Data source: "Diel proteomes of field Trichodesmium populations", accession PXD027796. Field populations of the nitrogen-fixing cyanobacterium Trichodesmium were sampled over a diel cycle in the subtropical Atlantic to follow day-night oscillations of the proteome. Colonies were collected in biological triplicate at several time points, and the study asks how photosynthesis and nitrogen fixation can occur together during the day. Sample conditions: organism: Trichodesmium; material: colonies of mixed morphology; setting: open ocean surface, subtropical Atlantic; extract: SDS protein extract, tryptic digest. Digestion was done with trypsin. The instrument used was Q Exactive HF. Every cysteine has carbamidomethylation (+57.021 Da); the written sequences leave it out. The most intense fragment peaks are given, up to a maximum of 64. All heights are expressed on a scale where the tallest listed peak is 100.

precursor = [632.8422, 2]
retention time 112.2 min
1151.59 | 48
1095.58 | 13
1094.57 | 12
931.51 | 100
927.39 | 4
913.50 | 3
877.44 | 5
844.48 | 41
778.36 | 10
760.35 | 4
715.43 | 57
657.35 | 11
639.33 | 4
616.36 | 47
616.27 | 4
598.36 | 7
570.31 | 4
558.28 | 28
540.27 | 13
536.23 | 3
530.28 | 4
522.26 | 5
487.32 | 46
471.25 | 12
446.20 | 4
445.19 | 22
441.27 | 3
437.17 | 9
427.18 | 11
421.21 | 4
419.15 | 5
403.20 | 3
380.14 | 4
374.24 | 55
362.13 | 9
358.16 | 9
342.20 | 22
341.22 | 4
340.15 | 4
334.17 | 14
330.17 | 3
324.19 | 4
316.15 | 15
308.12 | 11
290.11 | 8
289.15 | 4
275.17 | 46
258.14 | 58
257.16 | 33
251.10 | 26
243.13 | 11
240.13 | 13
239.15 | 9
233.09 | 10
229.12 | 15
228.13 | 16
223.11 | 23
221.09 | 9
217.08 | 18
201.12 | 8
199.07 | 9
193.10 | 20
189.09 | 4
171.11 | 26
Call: IGYSEVELVQK
Confidence: 99%
Lower-ranked matches: -
Modifications: none; Precursor error: -1.0 ppm; Matched intensity: 87%; Bond coverage: 9 of 10; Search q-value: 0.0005; Observed mass: 1263.670 Da; Stretches of unproven order: Q10-K11
Assigned peaks: 931.51 is y8, 258.14 is y2-NH3, 715.43 is y6, 374.24 is y3, 1151.59 is y10, 616.36 is y5, 487.32 is y4, 275.17 is y2, 844.48 is y7, 257.16 is y2-H2O, 251.10 is internal YS, 171.11 is b2, 223.11 is internal YS-CO, 342.20 is internal VEL, 445.19 is internal SEVE, 193.10 is internal GY-CO, 217.08 is internal SE, 228.13 is internal VQ, 229.12 is internal EV, 316.15 is internal SEV, 334.17 is b3, 1095.58 is y9 M+1, 471.25 is internal EVEL, 1094.57 is y9, 308.12 is internal GYS, 243.13 is internal EL, 233.09 is internal YS-H2O, 778.36 is b7, 358.16 is internal EVE, 362.13 is internal YSE-H2O, 437.17 is internal GYSE, 221.09 is internal GY, 199.07 is internal SE-H2O, 201.12 is internal EV-CO, 290.11 is internal GYS-H2O, 598.36 is y5-H2O, 760.35 is b7-H2O, 324.19 is internal VEL-H2O, 341.22 is internal LVQ, 380.14 is internal YSE, 189.09 is internal SE-CO, 421.21 is b4, 441.27 is internal VELV, 913.50 is y8-H2O, 403.20 is b4-H2O